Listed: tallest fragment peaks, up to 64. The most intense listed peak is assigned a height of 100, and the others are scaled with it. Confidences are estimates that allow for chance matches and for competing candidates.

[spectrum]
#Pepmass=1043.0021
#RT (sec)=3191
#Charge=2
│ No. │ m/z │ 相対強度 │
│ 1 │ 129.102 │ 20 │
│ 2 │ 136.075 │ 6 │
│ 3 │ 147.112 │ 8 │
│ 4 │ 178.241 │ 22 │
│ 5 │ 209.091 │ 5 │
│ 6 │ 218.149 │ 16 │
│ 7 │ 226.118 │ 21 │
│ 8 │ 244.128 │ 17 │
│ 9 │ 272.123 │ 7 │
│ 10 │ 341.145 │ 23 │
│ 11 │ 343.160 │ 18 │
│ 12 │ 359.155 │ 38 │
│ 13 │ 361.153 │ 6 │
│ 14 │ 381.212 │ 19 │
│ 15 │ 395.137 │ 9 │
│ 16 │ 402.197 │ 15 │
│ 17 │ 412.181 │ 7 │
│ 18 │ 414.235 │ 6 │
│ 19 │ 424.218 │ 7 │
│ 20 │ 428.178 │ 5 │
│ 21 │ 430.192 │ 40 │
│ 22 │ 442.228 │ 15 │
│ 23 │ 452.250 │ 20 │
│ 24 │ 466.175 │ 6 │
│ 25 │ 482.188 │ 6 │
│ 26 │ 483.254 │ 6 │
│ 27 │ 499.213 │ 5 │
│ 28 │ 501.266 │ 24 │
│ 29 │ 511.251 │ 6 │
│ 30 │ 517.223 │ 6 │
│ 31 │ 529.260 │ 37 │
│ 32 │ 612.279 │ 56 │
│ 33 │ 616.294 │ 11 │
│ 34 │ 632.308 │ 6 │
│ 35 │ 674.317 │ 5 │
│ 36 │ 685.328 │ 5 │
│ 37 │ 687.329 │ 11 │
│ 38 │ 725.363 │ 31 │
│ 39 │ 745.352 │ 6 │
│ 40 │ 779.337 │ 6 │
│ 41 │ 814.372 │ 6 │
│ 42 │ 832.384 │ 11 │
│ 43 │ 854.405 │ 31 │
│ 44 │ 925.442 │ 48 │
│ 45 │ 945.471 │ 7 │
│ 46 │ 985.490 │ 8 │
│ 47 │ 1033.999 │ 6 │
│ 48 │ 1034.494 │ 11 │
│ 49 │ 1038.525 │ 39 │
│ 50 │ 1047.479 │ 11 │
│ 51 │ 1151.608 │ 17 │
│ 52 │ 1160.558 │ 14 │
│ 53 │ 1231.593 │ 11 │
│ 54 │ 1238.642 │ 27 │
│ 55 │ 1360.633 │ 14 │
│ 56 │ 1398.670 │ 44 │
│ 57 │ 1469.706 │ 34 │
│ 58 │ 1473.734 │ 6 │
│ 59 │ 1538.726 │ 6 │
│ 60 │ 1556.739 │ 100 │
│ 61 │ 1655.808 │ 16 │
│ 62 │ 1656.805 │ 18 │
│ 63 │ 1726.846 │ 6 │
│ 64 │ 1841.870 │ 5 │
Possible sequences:
  DKDAVSAC[Carbamidomethyl]SLLAEIC[Carbamidomethyl]AYAK | secure, 99%
Modified residues: carbamidomethylation on C8 and carbamidomethylation on C15; Calculated monoisotopic mass: 2083.9918 Da; Matched intensity: 86%; Bonds covered: 18 of 18; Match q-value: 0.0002
Annotated peaks:
y1 +K: 147.112
y2 +A: 218.149
y3 +Y: 381.212
y4 +A: 452.250
y5 +C[Carbamidomethyl]: 612.279
y6 +I: 725.363
y7 +E: 854.405
y8 +A: 925.442
y9 +L: 1038.525
y10 +L: 1151.608
y11 +S: 1238.642
y12 +C[Carbamidomethyl]: 1398.670
y13 +A: 1469.706
y14 +S: 1556.739
y15 +V: 1655.808
y16 +A: 1726.846
y17 +D: 1841.870
y18^2 +K: 985.490
b2 +DK: 244.128
b3 +D: 359.155
b4 +A: 430.192
b5 +V: 529.260
b6 +S: 616.294
b7 +A: 687.329
b10 +C[Carbamidomethyl]SL: 1047.479
b11 +L: 1160.558
b12 +A: 1231.593
b13 +E: 1360.633
b14 +I: 1473.734
y1-H2O: 129.102
y14-H2O: 1538.726
b2-H2O: 226.118
b3-H2O: 341.145
b4-H2O: 412.181
b5-H2O: 511.251
a4: 402.197
a5: 501.266
precursor-H2O^2: 1033.999
precursor-NH3^2: 1034.494
internal C[Carbamidomethyl]SL: 361.153
internal C[Carbamidomethyl]AY: 395.137
internal KDAV: 414.235
internal C[Carbamidomethyl]AYA: 466.175
Imm-Y: 136.075
y15 iso1: 1656.805

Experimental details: The material is from Prevotella intermedia ATCC 25611 = DSM 20706. Experimental condition: strain: ATCC 25611; medium: brain-heart infusion and tryptic soy broth with hemin, vitamin K and cysteine; time: 24 h growth. The protease used was trypsin. MS/MS on Orbitrap Fusion Lumos, fragmentation by HCD.